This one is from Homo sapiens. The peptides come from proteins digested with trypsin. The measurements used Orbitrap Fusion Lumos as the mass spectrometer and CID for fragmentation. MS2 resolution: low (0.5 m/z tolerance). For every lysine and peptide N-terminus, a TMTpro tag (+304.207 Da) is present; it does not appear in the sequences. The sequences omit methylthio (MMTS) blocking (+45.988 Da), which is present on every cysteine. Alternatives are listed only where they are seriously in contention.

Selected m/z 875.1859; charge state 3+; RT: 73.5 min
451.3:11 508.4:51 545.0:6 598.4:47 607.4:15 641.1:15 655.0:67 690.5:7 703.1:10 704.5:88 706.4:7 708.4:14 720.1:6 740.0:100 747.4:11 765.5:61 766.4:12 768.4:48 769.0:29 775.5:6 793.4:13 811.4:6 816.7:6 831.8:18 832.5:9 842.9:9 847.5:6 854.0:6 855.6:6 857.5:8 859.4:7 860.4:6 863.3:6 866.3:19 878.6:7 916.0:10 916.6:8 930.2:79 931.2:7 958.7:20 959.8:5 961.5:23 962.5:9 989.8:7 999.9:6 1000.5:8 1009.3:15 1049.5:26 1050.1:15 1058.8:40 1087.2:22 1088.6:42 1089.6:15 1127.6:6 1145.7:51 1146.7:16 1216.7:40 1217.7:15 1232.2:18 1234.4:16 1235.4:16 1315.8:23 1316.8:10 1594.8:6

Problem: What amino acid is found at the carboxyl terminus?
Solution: Lysine, i.e. K.

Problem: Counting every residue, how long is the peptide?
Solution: 22 residues long.

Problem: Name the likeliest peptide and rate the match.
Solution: SAAATSPAPHLVAGPLLGTVGK (prob. 99%)

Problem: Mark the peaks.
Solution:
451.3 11 y1
508.4 51 y2
545.0 6 y8^2
598.4 47 b10^2
607.4 15 y3
641.1 15 ?
655.0 67 b11^2
690.5 7 y4-18
703.1 10 ?
704.5 88 b12^2
706.4 7 b5
708.4 14 y4
720.1 6 ?
740.0 100 b13^2
747.4 11 y5-18
765.5 61 y5
766.4 12 y5 iso1
768.4 48 b14^2
769.0 29 ?
775.5 6 b6-18
793.4 13 b6
811.4 6 ?
816.7 6 ?
831.8 18 ?
832.5 9 y14^2
842.9 9 ?
847.5 6 ?
854.0 6 ?
855.6 6 ?
857.5 8 ?
859.4 7 ?
860.4 6 ?
863.3 6 ?
866.3 19 ?
878.6 7 y6
916.0 10 y16^2
916.6 8 ?
930.2 79 b17^2
931.2 7 ?
958.7 20 b18^2
959.8 5 ?
961.5 23 b8
962.5 9 b8 iso1
989.8 7 ?
999.9 6 ?
1000.5 8 ?
1009.3 15 b19^2
1049.5 26 ?
1050.1 15 b20-18^2 or b20-17^2
1058.8 40 b20^2
1087.2 22 b21^2
1088.6 42 y8
1089.6 15 y8 iso1
1127.6 6 y9-18
1145.7 51 y9
1146.7 16 y9 iso1
1216.7 40 y10
1217.7 15 y10 iso1
1232.2 18 ?
1234.4 16 ?
1235.4 16 ?
1315.8 23 y11
1316.8 10 y11 iso1
1594.8 6 ?

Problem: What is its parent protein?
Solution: Protein capicua homolog (CIC, Q96RK0), residues 1643 to 1664.

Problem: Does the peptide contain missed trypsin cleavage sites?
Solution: None.